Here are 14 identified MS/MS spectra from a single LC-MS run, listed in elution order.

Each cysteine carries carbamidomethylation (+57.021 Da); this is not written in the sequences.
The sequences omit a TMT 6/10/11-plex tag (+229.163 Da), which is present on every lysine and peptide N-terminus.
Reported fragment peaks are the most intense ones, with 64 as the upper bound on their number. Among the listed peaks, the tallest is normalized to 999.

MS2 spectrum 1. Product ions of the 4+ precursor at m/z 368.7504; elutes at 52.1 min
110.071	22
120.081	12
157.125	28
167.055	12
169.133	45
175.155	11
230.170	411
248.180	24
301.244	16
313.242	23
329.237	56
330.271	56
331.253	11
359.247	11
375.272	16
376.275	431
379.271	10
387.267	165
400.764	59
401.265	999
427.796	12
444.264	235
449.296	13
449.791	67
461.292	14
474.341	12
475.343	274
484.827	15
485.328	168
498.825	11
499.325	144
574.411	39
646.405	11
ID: VDKPVVK, probability 99%
Precursor neutral mass: 1470.972 Da
Order taken from the database: none
Peak identities: tag ion = 230.17, a1+ = 301.24, b1+ = 329.24, y1-NH3+ = 359.25, y1+ = 376.28, b3++ = 401.27, b2+ = 444.26, b4++ = 449.79, y2+ = 475.34, b5++ = 499.33, y3+ = 574.41

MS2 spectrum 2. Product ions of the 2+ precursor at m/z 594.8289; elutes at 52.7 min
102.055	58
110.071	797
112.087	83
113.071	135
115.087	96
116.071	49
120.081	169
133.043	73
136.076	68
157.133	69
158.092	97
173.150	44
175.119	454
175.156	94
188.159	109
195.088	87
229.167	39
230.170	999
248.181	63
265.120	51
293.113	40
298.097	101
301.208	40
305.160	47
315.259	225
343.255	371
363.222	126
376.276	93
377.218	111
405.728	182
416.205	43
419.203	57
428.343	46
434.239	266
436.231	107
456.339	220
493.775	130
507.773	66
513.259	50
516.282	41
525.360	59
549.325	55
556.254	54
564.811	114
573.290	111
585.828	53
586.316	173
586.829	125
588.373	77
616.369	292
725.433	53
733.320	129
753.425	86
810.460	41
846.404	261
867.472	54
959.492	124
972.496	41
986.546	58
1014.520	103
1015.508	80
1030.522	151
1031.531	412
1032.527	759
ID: LLCHGGFR, probability 99%
Precursor neutral mass: 1187.643 Da
Order taken from the database: none
Peak identities: immonium H = 110.07, immonium R-NH3 = 112.09, immonium F = 120.08, immonium C(cam) = 133.04, y1-NH3+ = 158.09, y1+ = 175.12, int(HG) = 195.09, tag ion = 230.17, int(CH) = 298.10, y2-NH3+ = 305.16, a1+ = 315.26, b1+ = 343.26, b4++ = 377.22, b5++ = 405.73, y4-NH3+ = 419.20, a2+ = 428.34, b6++ = 434.24, y4+ = 436.23, b2+ = 456.34, b7++ = 507.77, y5+ = 573.29, parent-H2O++ = 585.83, parent-NH3++ = 586.32, a3+ = 588.37, b3+ = 616.37, a4+ = 725.43, y6+ = 733.32, b4+ = 753.43, y7+ = 846.40, b6+ = 867.47

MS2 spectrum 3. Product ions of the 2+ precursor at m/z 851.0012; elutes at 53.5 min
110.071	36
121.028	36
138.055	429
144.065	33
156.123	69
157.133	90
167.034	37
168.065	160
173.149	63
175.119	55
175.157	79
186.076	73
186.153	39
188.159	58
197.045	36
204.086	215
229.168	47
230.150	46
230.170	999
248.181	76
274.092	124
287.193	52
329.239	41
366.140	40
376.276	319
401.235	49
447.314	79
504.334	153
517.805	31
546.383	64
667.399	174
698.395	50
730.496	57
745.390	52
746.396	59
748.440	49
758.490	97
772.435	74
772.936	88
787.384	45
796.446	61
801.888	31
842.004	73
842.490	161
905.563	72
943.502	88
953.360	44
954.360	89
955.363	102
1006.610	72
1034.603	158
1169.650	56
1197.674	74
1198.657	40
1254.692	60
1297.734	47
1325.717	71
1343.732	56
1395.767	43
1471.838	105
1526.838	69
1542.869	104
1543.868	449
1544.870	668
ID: GNKFEYGAK, probability 99%
Precursor neutral mass: 1699.988 Da
Order taken from the database: none
Peak identities: tag ion = 230.17, b1+ = 287.19, y1+ = 376.28, b2+ = 401.24, y2+ = 447.31, y3+ = 504.33, b5++ = 517.81, y4+ = 667.40, a3+ = 730.50, b3+ = 758.49, y5+ = 796.45, parent-H2O++ = 842.00, parent-NH3++ = 842.49, b4+ = 905.56, y6+ = 943.50, a5+ = 1006.61, b5+ = 1034.60, b6+ = 1197.67, b7+ = 1254.69, a8+ = 1297.73, b8+ = 1325.72

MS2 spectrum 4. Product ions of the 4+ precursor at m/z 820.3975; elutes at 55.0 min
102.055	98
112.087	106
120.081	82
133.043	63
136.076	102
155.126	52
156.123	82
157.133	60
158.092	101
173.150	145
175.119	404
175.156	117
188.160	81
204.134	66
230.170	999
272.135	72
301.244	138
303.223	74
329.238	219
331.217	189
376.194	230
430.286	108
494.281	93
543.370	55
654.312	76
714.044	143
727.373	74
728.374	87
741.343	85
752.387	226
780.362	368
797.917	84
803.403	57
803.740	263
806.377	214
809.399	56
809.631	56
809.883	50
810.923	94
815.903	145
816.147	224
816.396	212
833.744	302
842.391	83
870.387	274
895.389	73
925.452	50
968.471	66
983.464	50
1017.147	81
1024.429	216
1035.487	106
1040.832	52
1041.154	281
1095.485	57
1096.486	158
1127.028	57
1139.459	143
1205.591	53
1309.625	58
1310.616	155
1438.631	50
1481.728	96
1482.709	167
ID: TYCSEPEKVDKDDEDFQESNR, probability 99%
Precursor neutral mass: 3277.561 Da
Order taken from the database: P6-E7, V9-D10, K11-D12, F16-Q17, S19-N20
Peak identities: immonium E = 102.06, immonium R-NH3 = 112.09, immonium F = 120.08, immonium C(cam) = 133.04, immonium Y = 136.08, y1-NH3+ = 158.09, y1+ = 175.12, tag ion = 230.17, y2-NH3+ = 272.14, a1+ = 303.22, b1+ = 331.22, y3+ = 376.19, b2+ = 494.28, b3+ = 654.31, b12+++ = 714.04, b8++ = 727.37, y14+++ = 728.37, b4+ = 741.34, b13+++ = 752.39, y6+ = 780.36, y16+++ = 803.74, y11++ = 806.38, parent-H2O++++ = 815.90, parent-NH3++++ = 816.15, parent-NH3++++ M+1 = 816.40, b15+++ = 833.74, a5+ = 842.39, b5+ = 870.39, y7+ = 895.39, b17+++ = 925.45, b18+++ = 968.47, y20+++ = 983.46, y8+ = 1024.43, b20+++ = 1035.49, b7+ = 1096.49, y9+ = 1139.46

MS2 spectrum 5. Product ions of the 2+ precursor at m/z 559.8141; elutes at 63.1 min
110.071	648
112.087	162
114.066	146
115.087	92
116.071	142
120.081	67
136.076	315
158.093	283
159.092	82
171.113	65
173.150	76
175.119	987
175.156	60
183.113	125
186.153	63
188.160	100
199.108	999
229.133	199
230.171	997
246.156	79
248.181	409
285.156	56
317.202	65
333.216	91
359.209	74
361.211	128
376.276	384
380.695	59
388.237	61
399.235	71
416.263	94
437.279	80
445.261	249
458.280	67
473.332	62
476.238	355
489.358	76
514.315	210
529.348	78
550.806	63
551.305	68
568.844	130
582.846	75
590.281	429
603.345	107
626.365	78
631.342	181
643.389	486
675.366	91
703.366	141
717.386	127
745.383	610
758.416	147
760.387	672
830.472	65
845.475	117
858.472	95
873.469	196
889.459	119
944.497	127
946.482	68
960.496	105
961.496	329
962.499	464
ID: MDNLGLAR, probability 99%
Precursor neutral mass: 1117.614 Da
Order taken from the database: none
Peak identities: immonium R-NH3 = 112.09, y1-NH3+ = 158.09, y1+ = 175.12, tag ion = 230.17, y2+ = 246.16, int(NLG) = 285.16, a1+ = 333.22, b1+ = 361.21, y4-NH3+ = 399.24, y4+ = 416.26, b2+ = 476.24, y5+ = 529.35, parent-H2O++ = 550.81, parent-NH3++ = 551.31, b3+ = 590.28, y6-NH3+ = 626.37, y6+ = 643.39, a4+ = 675.37, b4+ = 703.37, y7+ = 758.42, b5+ = 760.39, a6+ = 845.48, b6+ = 873.47

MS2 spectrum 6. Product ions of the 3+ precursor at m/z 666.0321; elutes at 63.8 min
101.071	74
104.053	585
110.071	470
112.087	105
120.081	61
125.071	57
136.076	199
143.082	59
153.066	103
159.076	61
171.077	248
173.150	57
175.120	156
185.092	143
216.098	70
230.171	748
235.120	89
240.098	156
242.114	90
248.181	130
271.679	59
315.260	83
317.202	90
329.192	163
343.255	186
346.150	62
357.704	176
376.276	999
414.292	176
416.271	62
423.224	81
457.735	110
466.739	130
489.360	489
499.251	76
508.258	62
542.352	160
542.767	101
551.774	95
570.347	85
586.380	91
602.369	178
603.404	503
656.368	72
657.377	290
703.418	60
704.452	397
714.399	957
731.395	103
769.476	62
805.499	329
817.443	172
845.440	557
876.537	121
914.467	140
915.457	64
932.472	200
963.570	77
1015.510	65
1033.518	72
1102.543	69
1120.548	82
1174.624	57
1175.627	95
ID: IAQDGMSTSATTNLK, probability 99%
Precursor neutral mass: 1995.074 Da
Order taken from the database: none
Peak identities: immonium Q = 101.07, immonium M = 104.05, int(SA) = 159.08, int(TN) = 216.10, tag ion = 230.17, a1+ = 315.26, b1+ = 343.26, y1+ = 376.28, b2+ = 414.29, y2+ = 489.36, b3+ = 542.35, y3-NH3+ = 586.38, y3+ = 603.40, b4+ = 657.38, y4+ = 704.45, b5+ = 714.40, y5+ = 805.50, a6+ = 817.44, b6+ = 845.44, y6+ = 876.54, b7-H2O+ = 914.47, b7+ = 932.47, y7+ = 963.57, b8-H2O+ = 1015.51, b8+ = 1033.52, b9-H2O+ = 1102.54, b9+ = 1120.55

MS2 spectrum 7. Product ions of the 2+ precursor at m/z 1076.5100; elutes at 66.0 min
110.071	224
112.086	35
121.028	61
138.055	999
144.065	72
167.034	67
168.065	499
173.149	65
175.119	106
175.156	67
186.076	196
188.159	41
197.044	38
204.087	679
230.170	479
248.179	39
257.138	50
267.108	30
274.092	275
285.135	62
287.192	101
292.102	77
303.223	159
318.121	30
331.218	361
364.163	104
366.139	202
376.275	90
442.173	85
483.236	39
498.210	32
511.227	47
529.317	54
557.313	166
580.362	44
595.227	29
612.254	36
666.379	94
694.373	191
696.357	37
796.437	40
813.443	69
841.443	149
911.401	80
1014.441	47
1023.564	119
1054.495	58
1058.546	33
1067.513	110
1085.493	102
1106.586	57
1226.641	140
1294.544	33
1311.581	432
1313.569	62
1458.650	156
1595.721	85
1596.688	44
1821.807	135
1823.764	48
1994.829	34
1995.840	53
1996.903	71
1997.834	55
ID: TPEHFPEAGLTMNYCR, probability 99%
Precursor neutral mass: 2151.005 Da
Order taken from the database: P2-E3, P6-E7, G9-M12, Y14-C15
Peak identities: immonium H = 110.07, immonium R-NH3 = 112.09, y1+ = 175.12, tag ion = 230.17, a1+ = 303.22, y2-NH3+ = 318.12, b1+ = 331.22, int(PEH) = 364.16, y3+ = 498.21, int(PEHF) = 511.23, a3+ = 529.32, b3+ = 557.31, y4-NH3+ = 595.23, y4+ = 612.25, a4+ = 666.38, b4+ = 694.37, b11-H2O++ = 696.36, a5+ = 813.44, b5+ = 841.44, y15++ = 911.40, y8+ = 1014.44, parent-H2O++ = 1067.51, y9+ = 1085.49, y11-NH3+ = 1294.54, y11+ = 1311.58, y12+ = 1458.65, y13+ = 1595.72, y15+ = 1821.81

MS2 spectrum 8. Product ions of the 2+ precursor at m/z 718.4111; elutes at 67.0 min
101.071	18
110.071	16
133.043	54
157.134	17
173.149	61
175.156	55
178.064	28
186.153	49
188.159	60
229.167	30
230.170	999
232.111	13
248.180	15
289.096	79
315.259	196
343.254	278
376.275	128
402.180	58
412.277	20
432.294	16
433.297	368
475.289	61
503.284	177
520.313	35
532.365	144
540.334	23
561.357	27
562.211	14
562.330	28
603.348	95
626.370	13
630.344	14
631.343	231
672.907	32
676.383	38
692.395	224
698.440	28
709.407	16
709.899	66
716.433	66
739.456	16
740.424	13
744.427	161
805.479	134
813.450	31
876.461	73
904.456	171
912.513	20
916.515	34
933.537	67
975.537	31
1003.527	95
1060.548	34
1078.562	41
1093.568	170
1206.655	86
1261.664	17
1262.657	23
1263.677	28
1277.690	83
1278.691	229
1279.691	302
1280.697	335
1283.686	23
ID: LCQLCVGK, probability 99%
Precursor neutral mass: 1434.808 Da
Order taken from the database: none
Peak identities: immonium Q = 101.07, immonium C(cam) = 133.04, tag ion = 230.17, int(CQ) = 289.10, a1+ = 315.26, b1+ = 343.25, y1+ = 376.28, int(CQL) = 402.18, y2+ = 433.30, a2+ = 475.29, b2+ = 503.28, y3+ = 532.37, int(CQLC) = 562.21, a3+ = 603.35, b3+ = 631.34, y4+ = 692.40, parent-H2O++ = 709.41, parent-NH3++ = 709.90, a4+ = 716.43, b4+ = 744.43, y5+ = 805.48, a5+ = 876.46, b5+ = 904.46, y6-NH3+ = 916.52, y6+ = 933.54, a6+ = 975.54, b6+ = 1003.53, b7+ = 1060.55, y7+ = 1093.57

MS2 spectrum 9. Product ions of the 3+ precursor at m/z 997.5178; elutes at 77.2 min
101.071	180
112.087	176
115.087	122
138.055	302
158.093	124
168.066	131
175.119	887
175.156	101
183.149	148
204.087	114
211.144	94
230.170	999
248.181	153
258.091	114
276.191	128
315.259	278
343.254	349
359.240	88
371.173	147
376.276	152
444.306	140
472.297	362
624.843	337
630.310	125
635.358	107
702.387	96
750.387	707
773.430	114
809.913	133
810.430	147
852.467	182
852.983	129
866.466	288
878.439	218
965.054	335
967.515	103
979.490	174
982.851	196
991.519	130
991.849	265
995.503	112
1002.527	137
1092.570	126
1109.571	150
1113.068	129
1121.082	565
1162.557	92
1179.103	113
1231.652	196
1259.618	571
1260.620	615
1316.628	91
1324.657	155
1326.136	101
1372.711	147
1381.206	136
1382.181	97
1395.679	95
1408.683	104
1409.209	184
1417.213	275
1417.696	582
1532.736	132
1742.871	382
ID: LEYDQTLRPICLPCTQATNQALR, probability 99%
Precursor neutral mass: 2989.532 Da
Order taken from the database: P9-I10, T15-Q16, T18-Q20, A21-L22
Peak identities: immonium Q = 101.07, immonium R-NH3 = 112.09, y1-NH3+ = 158.09, y1+ = 175.12, int(PI-CO) = 183.15, int(PI) = 211.14, tag ion = 230.17, int(PC) = 258.09, a1+ = 315.26, b1+ = 343.25, y3+ = 359.24, int(PIC) = 371.17, a2+ = 444.31, b2+ = 472.30, b8++ = 624.84, y11++ = 630.31, b3+ = 635.36, y6+ = 702.39, b4+ = 750.39, y7+ = 773.43, b11++ = 809.91, b12++ = 866.47, b5+ = 878.44, b6+ = 979.49, parent-H2O+++ = 991.52, parent-NH3+++ = 991.85, y9+ = 1002.53, b7+ = 1092.57, b16++ = 1109.57, y19++ = 1121.08, y10+ = 1162.56, b8-NH3+ = 1231.65, y11+ = 1259.62, y11+ M+1 = 1260.62, y22++ = 1324.66, y12+ = 1372.71, y13+ = 1532.74, y15+ = 1742.87

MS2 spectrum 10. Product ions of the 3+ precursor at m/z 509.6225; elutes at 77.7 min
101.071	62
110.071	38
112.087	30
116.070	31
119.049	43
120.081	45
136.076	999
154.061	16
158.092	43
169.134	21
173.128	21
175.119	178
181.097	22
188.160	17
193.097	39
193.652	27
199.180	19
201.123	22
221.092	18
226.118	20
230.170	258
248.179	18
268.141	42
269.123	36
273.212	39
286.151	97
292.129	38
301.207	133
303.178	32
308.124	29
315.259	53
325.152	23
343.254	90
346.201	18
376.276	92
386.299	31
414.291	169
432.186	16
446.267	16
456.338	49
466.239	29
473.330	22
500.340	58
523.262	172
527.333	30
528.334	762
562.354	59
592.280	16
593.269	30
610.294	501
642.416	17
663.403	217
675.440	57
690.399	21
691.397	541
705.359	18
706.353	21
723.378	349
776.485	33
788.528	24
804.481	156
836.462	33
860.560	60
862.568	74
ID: AINYLISGYQR, probability 99%
Precursor neutral mass: 1525.846 Da
Order taken from the database: none
Peak identities: immonium Q = 101.07, immonium R-NH3 = 112.09, immonium Y = 136.08, y1-NH3+ = 158.09, int(IS-CO) = 173.13, y1+ = 175.12, int(GY-CO) = 193.10, int(IS) = 201.12, int(GY) = 221.09, tag ion = 230.17, a1+ = 273.21, y2-NH3+ = 286.15, int(YQ) = 292.13, b1+ = 301.21, y2+ = 303.18, int(SGY) = 308.12, a2+ = 386.30, b2+ = 414.29, y3+ = 466.24, a3+ = 500.34, y4+ = 523.26, b3+ = 528.33, y5-H2O+ = 592.28, y5-NH3+ = 593.27, y5+ = 610.29, a4+ = 663.40, b4+ = 691.40, y6-NH3+ = 706.35, y6+ = 723.38, a5+ = 776.49, b5+ = 804.48, y7+ = 836.46

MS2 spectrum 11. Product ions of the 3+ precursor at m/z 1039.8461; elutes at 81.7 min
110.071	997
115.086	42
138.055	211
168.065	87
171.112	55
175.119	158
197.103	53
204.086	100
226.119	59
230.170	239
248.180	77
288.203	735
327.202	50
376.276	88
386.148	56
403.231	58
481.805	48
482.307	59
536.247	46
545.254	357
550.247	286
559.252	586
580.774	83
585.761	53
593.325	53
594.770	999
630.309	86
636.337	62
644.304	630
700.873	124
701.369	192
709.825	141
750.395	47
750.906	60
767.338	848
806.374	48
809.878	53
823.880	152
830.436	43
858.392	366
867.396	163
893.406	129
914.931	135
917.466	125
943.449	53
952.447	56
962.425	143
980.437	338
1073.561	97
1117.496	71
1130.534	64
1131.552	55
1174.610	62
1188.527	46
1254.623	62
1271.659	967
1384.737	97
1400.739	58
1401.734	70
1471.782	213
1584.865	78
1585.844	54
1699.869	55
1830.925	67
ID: EESSSGSSHAVMDISLPTGVSANIEDLR, probability 99%
Precursor neutral mass: 3116.516 Da
Order taken from the database: E1-G6, G19-V20, A22-E25
Peak identities: immonium H = 110.07, int(AV) = 171.11, y1+ = 175.12, tag ion = 230.17, y2+ = 288.20, y3+ = 403.23, b9-H2O++ = 550.25, b9++ = 559.25, b10-H2O++ = 585.76, b10++ = 594.77, y12++ = 636.34, b11++ = 644.30, b12++ = 709.83, b13++ = 767.34, b6+ = 806.37, b14++ = 823.88, y7+ = 830.44, b15-H2O++ = 858.39, b15++ = 867.40, b7+ = 893.41, b16-H2O++ = 914.93, y8+ = 917.47, a8+ = 952.45, b8-H2O+ = 962.43, b8+ = 980.44, y10+ = 1073.56, b9+ = 1117.50, y11+ = 1174.61, b10+ = 1188.53, y12-NH3+ = 1254.62, y12+ = 1271.66, y13+ = 1384.74, y14+ = 1471.78, y15+ = 1584.87, y17+ = 1830.93

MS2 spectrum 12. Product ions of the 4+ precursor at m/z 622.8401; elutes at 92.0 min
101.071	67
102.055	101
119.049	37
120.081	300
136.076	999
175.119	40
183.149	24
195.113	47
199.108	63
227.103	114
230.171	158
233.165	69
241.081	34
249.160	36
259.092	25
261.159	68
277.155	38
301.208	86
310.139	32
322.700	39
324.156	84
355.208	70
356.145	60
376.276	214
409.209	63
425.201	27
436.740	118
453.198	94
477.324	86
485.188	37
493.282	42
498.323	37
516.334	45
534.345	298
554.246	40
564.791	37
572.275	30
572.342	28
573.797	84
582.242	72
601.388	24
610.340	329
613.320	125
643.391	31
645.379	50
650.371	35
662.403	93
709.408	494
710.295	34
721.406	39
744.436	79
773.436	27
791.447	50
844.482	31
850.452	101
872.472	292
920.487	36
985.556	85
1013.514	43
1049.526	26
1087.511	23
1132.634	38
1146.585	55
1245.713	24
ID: APPDVYLFLPPEEEQGTK, probability 99%
Precursor neutral mass: 2487.331 Da
Order taken from the database: P2-D4
Peak identities: immonium Q = 101.07, immonium E = 102.06, immonium F = 120.08, immonium Y = 136.08, int(PP) = 195.11, int(PE-CO) = 199.11, int(PE) = 227.10, tag ion = 230.17, int(LF-CO) = 233.17, int(EE-H2O) = 241.08, int(YL-CO) = 249.16, int(EE) = 259.09, int(LF) = 261.16, int(YL) = 277.16, b1+ = 301.21, int(PPD) = 310.14, y4-H2O++ = 322.70, int(PPE) = 324.16, int(PEE) = 356.15, y1+ = 376.28, int(PPDV) = 409.21, int(PPEE) = 453.20, y2+ = 477.32, int(PEEE) = 485.19, y3-H2O+ = 516.33, y3+ = 534.35, y8-H2O++ = 564.79, int(PPDVY) = 572.28, y8++ = 573.80, int(PPEEE) = 582.24, b4+ = 610.34, y9-H2O++ = 613.32, y4-NH3+ = 645.38, y4+ = 662.40, b5+ = 709.41, int(PPEEEQ) = 710.30, y5-H2O+ = 773.44, y5+ = 791.45, a6+ = 844.48, b6+ = 872.47, y6+ = 920.49, b7+ = 985.56, y7+ = 1049.53, b8+ = 1132.63, y8+ = 1146.59, b9+ = 1245.71

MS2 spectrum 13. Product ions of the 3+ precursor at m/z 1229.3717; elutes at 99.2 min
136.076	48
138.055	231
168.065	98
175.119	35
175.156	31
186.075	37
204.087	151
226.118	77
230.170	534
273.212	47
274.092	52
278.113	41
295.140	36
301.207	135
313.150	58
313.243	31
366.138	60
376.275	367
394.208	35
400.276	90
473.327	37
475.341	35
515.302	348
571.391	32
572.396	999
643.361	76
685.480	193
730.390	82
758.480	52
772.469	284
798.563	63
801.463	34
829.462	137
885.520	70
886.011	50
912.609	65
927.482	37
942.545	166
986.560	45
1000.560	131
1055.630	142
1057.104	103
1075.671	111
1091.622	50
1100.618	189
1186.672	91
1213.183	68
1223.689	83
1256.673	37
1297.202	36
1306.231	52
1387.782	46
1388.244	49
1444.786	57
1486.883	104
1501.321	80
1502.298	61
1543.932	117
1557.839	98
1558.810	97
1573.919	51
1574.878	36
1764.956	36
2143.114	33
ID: AVDQSVLLMKPETELSPQSVYNLLPVK, probability 99%
Precursor neutral mass: 3685.093 Da
Order taken from the database: P11-E12, T13-E14, P17-Q18, S19-V20
Peak identities: immonium Y = 136.08, int(PQ) = 226.12, tag ion = 230.17, a1+ = 273.21, int(YN) = 278.11, int(SPQ-H2O) = 295.14, b1+ = 301.21, int(SPQ) = 313.15, y1+ = 376.28, b2+ = 400.28, y2+ = 475.34, b3+ = 515.30, y3+ = 572.40, b4+ = 643.36, y4+ = 685.48, b5+ = 730.39, b10++ = 772.47, y5+ = 798.56, a6+ = 801.46, b6+ = 829.46, b12++ = 885.52, y6+ = 912.61, b7+ = 942.55, b14++ = 1000.56, b8+ = 1055.63, b15++ = 1057.10, y7+ = 1075.67, b16-H2O++ = 1091.62, b16++ = 1100.62, b9+ = 1186.67, b18++ = 1213.18, parent-NH3+++ = 1223.69, b20++ = 1306.23, b22++ = 1444.79, y11+ = 1486.88, b23++ = 1501.32, b10+ = 1543.93, y12+ = 1573.92

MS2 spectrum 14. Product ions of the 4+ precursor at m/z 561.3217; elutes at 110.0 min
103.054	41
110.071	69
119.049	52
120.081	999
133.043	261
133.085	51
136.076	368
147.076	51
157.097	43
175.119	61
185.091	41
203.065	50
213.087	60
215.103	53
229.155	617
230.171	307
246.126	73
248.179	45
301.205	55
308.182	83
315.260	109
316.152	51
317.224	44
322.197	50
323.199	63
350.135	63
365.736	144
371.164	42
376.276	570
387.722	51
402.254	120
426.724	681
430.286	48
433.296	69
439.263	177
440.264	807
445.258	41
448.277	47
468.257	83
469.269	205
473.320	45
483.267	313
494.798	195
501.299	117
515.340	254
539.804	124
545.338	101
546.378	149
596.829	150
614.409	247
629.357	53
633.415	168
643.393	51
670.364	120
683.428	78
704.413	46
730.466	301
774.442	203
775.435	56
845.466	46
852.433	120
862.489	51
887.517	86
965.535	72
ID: ATLVCLISDFYPSGLK, probability 99%
Precursor neutral mass: 2241.258 Da
Order taken from the database: I7-Y11, G14-L15
Peak identities: immonium F = 120.08, immonium C(cam) = 133.04, immonium Y = 136.08, tag ion = 230.17, b1+ = 301.21, int(ISD) = 316.15, int(SDF) = 350.14, y5++ = 365.74, y1+ = 376.28, b2+ = 402.25, b3+ = 515.34, y3+ = 546.38, b4+ = 614.41, y4+ = 633.42, y5+ = 730.47, b5+ = 774.44, b6+ = 887.52

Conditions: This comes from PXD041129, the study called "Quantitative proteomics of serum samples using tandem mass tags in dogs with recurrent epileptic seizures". Source species: Canis lupus. Recorded for this sample: material: serum. For digestion, trypsin was used. Acquired on Q Exactive.